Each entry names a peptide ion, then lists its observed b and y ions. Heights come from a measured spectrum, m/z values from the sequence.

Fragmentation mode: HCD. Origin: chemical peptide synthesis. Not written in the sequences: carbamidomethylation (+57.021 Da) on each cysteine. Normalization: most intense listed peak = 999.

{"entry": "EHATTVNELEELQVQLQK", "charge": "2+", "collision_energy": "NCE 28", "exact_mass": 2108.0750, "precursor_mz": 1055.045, "MZ": [267.109, 275.171, 338.146, 388.255, 439.194, 516.314, 615.382, 639.310, 743.441, 856.525, 882.395, 985.568, 1227.694, 1470.780], "i": [999, 143, 571, 285, 143, 428, 428, 285, 285, 285, 285, 143, 285, 285], "ion": ["b(2)", "y(2)", "b(3)", "y(3)", "b(4)", "y(4)", "y(5)", "b(6)", "y(6)", "y(7)", "b(8)", "y(8)", "y(10)", "y(12)"]}

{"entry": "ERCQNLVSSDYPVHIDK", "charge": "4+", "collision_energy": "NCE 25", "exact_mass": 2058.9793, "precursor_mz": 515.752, "MZ": [147.113, 262.140, 344.645, 354.706, 375.224, 387.524, 401.187, 420.547, 436.237, 450.721, 493.751, 512.283, 537.267, 574.240, 580.783, 611.351, 630.317, 686.859, 688.283, 708.404, 801.367, 871.467, 900.436, 986.494, 1073.526, 1160.558], "i": [50, 60, 180, 40, 50, 30, 310, 20, 120, 70, 90, 80, 190, 50, 999, 30, 370, 30, 290, 390, 270, 90, 30, 70, 40, 30], "ion": ["y(1)", "y(2)", "b(5)²⁺", "y(6)²⁺", "y(3)", "y(10)³⁺", "b(6)²⁺", "y(11)³⁺", "y(7)²⁺", "b(7)²⁺", "y(8)²⁺", "y(4)", "y(9)²⁺", "b(4)", "y(10)²⁺", "y(5)", "y(11)²⁺", "y(12)²⁺", "b(5)", "y(6)", "b(6)", "y(7)", "b(7)", "y(8)", "y(9)", "y(10)"]}

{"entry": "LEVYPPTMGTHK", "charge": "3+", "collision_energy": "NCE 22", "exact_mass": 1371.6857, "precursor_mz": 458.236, "MZ": [147.113, 243.134, 287.144, 342.202, 386.195, 434.721, 442.241, 505.266, 516.253, 565.787, 573.281, 602.318, 630.308, 674.329, 771.382, 800.419, 868.435], "i": [10, 420, 20, 70, 20, 999, 50, 40, 190, 110, 60, 30, 60, 40, 90, 10, 170], "ion": ["y(1)", "b(2)", "y(5)²⁺", "b(3)", "y(7)²⁺", "y(8)²⁺", "y(4)", "b(4)", "y(9)²⁺", "y(10)²⁺", "y(5)", "b(5)", "y(11)²⁺", "y(6)", "y(7)", "b(7)", "y(8)"]}

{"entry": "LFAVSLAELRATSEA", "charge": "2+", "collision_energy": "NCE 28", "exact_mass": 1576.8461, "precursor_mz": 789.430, "MZ": [219.098, 261.160, 306.130, 332.197, 407.177, 431.265, 478.214, 518.297, 586.345, 631.381, 634.315, 680.385, 702.419, 747.400, 831.461, 876.442, 944.545, 947.479, 1060.563, 1100.646, 1147.595, 1171.683, 1246.664, 1272.731, 1317.701, 1359.763], "i": [29, 642, 86, 871, 29, 171, 43, 114, 43, 71, 243, 29, 43, 243, 57, 357, 29, 757, 285, 114, 999, 71, 271, 114, 342, 43], "ion": ["y(2)", "b(2)", "y(3)", "b(3)", "y(4)", "b(4)", "y(5)", "b(5)", "b(11)²⁺", "b(6)", "y(6)", "b(13)²⁺", "b(7)", "y(7)", "b(8)", "y(8)", "b(9)", "y(9)", "y(10)", "b(10)", "y(11)", "b(11)", "y(12)", "b(12)", "y(13)", "b(13)"]}

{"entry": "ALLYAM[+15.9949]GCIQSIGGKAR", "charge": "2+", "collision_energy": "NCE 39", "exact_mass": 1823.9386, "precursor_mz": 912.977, "MZ": [175.119, 185.128, 246.156, 298.213, 374.251, 431.272, 461.276, 488.294, 601.378, 688.410, 816.469, 929.553, 1089.583, 1146.605, 1293.640, 1364.677], "i": [390, 999, 110, 470, 60, 90, 80, 490, 220, 500, 509, 350, 240, 829, 50, 40], "ion": ["y(1)", "b(2)", "y(2)", "b(3)", "y(3)", "y(4)", "b(4)", "y(5)", "y(6)", "y(7)", "y(8)", "y(9)", "y(10)", "y(11)", "y(12)", "y(13)"]}